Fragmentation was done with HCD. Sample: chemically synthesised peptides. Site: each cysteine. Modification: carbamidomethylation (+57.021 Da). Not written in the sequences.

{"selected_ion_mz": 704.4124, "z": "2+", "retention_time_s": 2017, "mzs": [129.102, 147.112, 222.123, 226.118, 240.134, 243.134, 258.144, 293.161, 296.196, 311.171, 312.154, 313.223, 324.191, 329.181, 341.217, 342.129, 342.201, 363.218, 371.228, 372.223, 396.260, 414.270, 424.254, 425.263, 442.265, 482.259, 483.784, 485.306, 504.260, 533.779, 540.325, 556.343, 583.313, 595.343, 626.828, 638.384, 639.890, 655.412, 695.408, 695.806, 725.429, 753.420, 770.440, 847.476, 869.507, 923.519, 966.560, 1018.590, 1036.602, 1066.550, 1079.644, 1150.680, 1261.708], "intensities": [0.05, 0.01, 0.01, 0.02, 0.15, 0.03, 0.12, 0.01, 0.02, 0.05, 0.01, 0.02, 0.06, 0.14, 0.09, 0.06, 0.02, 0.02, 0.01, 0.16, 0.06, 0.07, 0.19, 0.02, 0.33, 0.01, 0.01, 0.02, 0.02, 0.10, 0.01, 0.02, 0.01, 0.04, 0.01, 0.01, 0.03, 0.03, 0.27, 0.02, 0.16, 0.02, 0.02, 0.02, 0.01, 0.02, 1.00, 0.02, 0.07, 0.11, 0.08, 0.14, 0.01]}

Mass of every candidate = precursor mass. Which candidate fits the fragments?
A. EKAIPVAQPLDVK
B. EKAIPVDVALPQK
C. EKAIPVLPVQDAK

The answer is B. Looking at matched b and y ions, we get 14 for A, 21 for B and 14 for C.

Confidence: 0.99
Ion assignments: y1-H2O+ = 129.10; y1+ = 147.11; PQ internal = 226.12; b2-H2O+ = 240.13; b2+ = 258.14; b3-H2O+ = 311.17; b3-NH3+ = 312.15; KAI internal = 313.22; b3+ = 329.18; y3+ = 372.22; a4+ = 414.27; b4-H2O+ = 424.25; b4+ = 442.27; PVDVA internal = 482.26; y9++ = 483.78; y4+ = 485.31; y10++ = 540.33; y5+ = 556.34; PVDVAL internal = 595.34; b6+ = 638.38; y12++ = 639.89; y6+ = 655.41; precursor-H2O++ = 695.41; b7+ = 753.42; y7+ = 770.44; y8+ = 869.51; b9+ = 923.52; y9+ = 966.56; b10-H2O+ = 1018.59; b10+ = 1036.60; y10+ = 1079.64; y11+ = 1150.68; b12+ = 1261.71